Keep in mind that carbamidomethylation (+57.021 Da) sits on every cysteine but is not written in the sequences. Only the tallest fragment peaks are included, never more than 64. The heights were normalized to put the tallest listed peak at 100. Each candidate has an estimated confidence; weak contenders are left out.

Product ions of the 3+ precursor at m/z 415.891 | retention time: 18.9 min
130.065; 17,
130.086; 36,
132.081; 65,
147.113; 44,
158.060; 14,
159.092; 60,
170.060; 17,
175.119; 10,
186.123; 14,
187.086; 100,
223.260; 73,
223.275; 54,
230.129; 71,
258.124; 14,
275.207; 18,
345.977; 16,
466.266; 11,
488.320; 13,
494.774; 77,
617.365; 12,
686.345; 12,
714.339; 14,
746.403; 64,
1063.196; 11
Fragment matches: 147.113 is y(1); 275.207 is y(2); 488.320 is y(4); 617.365 is y(5); 746.403 is y(6); 466.266 is y(8)(2+); 494.774 is y(9)(2+); 258.124 is b(2); 130.086 is y(1)-NH3; 230.129 is a(2); 186.123 is internal GK; 159.092 is imm(W)
What it could be:
- AWGGKEENVKK (0.99)
Formula: C55H88N16O17
Monoisotopic mass: 1244.6513 Da
Bond coverage: 7 of 10
Measured neutral mass: 1244.651 Da
Order not fixed by the main ion series: A1-W2, G4-K5, N8-V9

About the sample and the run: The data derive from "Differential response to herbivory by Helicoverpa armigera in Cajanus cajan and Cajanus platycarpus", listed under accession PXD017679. The sample comes from Cajanus cajan. Digestion: trypsin. The spectra were recorded on Q Exactive HF.